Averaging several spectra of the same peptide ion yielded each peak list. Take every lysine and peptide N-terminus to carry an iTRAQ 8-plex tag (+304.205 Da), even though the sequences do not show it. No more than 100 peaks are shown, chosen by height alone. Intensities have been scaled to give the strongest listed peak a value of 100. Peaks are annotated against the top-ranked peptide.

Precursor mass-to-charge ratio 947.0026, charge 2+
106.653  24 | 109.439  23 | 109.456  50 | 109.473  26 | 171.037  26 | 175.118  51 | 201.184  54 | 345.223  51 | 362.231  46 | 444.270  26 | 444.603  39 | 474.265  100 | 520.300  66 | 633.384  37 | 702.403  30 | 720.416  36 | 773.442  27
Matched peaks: y1 (175.118); y3 (345.223); b1 (362.231); y4 (474.265); b3 (520.300); b4 (633.384); b5-H2O (702.403); b5 (720.416); b6-H2O (773.442)
Best hit: GSALSALQGTNDEIGR
Estimated confidence: 0.90
Calculated mass: 1891.9906 Da
Bond coverage: 7 of 15
Protein match: Elongation factor Tu, mitochondrial (TUFA, Q9ZT91)
Location: 228-243
Species: Arabidopsis thaliana
Stretches of unproven order: S2-A3, A6-D12, I14-G15

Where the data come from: Source species: Arabidopsis thaliana. Fragmented by HCD.